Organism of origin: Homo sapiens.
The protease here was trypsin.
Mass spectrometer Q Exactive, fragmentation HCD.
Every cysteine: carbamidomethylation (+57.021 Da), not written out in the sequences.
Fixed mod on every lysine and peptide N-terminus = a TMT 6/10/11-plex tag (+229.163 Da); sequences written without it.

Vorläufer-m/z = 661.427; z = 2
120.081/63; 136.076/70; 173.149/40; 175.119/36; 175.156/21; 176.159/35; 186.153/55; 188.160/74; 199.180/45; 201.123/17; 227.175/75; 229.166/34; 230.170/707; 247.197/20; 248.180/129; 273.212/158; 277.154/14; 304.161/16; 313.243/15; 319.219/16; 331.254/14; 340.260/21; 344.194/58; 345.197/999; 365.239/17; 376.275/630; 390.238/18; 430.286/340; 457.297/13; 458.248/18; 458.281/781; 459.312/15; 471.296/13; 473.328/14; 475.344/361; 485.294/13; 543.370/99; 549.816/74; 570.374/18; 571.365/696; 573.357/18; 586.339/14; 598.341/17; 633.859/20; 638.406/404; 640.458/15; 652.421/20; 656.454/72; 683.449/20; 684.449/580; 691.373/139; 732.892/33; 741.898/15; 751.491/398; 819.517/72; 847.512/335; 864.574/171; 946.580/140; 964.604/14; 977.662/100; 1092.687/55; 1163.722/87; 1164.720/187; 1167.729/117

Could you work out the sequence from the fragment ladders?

A precursor at m/z 661.427 with charge 2+ means a neutral mass of 1320.839 Da.

From a start of water plus a proton (19.018), the y ions read from the C-terminal end:
y1 376.275: +357.257 = K(+229.16)
y2 475.344: +99.069 = V
y3 638.406: +163.062 = Y
y4 751.491: +113.085 = L/I
y5 864.574: +113.083 = L/I
y6 977.662: +113.088 = L/I
Last y ion to MH+: 344.18 = D with the terminal +229.16

b ladder, starting at 1.007 for a proton, read from the N-terminus:
b1 345.197: +344.190 = D with the terminal +229.16
b2 458.281: +113.084 = L/I
b3 571.365: +113.084 = L/I
b4 684.449: +113.084 = L/I
b5 847.512: +163.063 = Y
b6 946.580: +99.068 = V
Last b ion to whole peptide (MH+, less water): 357.26 = K(+229.16)

matched_peptide = DIILYVK; calculated_mass = 1320.842 Da. Note that the steps do not separate L from I.

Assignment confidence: almost certain, 99%
Explained peaks:
ion	m/z
y1	376.275
y2	475.344
y3	638.406
y4	751.491
y5	864.574
y6	977.662
b1	345.197
b2	458.281
b3	571.365
b4	684.449
b5	847.512
b6	946.580
a2	430.286
a3	543.370
a4	656.454
a5	819.517
precursor-H2O^2	652.421
int(II-CO)	199.180
int(II)	227.175
int(LY)	277.154
int(IIL)	340.260
int(ILY)	390.238
Imm-Y	136.076
cleaved tag	230.170